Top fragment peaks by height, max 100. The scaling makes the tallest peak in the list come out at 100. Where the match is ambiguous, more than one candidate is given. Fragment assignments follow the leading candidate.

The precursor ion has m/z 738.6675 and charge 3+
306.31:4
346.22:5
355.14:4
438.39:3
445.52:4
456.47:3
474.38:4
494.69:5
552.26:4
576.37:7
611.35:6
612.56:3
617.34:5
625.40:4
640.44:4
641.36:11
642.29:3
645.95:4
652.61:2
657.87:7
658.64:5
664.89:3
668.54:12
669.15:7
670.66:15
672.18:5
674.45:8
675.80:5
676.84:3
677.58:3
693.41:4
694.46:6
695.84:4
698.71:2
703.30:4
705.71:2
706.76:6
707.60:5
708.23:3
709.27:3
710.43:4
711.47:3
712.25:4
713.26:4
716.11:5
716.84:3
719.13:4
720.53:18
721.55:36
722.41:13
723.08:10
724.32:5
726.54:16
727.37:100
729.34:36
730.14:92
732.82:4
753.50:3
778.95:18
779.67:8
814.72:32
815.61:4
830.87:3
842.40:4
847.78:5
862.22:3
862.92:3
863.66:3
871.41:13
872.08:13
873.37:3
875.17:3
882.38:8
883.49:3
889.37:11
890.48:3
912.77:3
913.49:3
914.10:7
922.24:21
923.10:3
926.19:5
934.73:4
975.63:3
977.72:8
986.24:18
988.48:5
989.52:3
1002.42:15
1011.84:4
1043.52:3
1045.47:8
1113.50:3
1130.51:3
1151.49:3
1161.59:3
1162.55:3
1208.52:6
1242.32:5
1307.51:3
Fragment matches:
814.72  y13++
922.24  y15++
986.24  y16++
778.95  y12++
726.54  y6
889.37  y7
641.36  b6-NH3
611.35  y5
988.48  y8
346.22  y3
474.38  y4
989.52  y8 13C
642.29  b6-NH3 13C
890.48  y7 13C
1151.49  y9
Best match: QDQTNAIEYYVYDHQGNR
Chance of being right: 0.99
Other possibilities: none in contention
Modified residues: none; Chemical formula: C95H136N28O34; Calculated monoisotopic mass: 2212.9774 Da; Observed mass: 2212.981 Da; Order not fixed by the main ion series: Q1-D2, T4-N5, I7-Y9, G16-R18

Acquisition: Organisms in this study: Bathymodiolus thermophilus and Bathymodiolus azoricus. Conditions of this sample: material: gill tissue. Proteins were proteolysed with trypsin. Fragment masses are of low resolution, good to about 0.5 m/z.